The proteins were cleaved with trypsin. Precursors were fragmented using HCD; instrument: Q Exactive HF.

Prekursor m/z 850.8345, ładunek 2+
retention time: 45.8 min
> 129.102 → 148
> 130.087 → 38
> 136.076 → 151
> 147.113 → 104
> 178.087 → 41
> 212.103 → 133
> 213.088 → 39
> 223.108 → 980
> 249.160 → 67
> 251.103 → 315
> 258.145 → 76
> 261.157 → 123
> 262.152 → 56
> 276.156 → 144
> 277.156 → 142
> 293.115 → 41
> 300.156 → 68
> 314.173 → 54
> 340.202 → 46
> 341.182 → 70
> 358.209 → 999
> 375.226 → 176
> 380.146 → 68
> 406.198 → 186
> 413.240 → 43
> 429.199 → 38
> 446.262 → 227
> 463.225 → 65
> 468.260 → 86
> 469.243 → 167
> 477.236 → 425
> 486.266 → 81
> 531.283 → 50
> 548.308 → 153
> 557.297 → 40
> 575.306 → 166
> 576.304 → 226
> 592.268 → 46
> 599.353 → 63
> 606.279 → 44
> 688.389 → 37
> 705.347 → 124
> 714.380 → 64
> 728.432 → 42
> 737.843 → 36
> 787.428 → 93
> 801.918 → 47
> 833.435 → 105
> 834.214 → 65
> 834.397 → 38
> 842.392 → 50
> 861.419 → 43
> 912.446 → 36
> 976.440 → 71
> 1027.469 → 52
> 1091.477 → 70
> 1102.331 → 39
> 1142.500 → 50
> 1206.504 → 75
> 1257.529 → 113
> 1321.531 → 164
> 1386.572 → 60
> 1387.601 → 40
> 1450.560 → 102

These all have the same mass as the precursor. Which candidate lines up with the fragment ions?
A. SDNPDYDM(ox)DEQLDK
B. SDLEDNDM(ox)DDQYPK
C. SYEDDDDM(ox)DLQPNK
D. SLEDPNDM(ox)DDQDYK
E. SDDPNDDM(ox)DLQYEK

Pick C, SYEDDDDM(ox)DLQPNK.

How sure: 0.99
What each peak is:
- y1-18, 129.102
- y1-17, 130.087
- imm(Y), 136.076
- y1, 147.113
- internal PN, 212.103
- a2, 223.108
- b2, 251.103
- y2, 261.157
- internal YE, 293.115
- y3-17, 341.182
- y3, 358.209
- b3, 380.146
- y4-18, 468.260
- y4-17, 469.243
- y4, 486.266
- y5, 599.353
- y6, 714.380
- y7, 861.419
- y8-64, 912.446
- y8, 976.440
- y9-64, 1027.469
- y9, 1091.477
- b9, 1102.331
- y10-64, 1142.500
- y10, 1206.504
- y11-64, 1257.529
- y11, 1321.531
- y12-64, 1386.572
- y12, 1450.560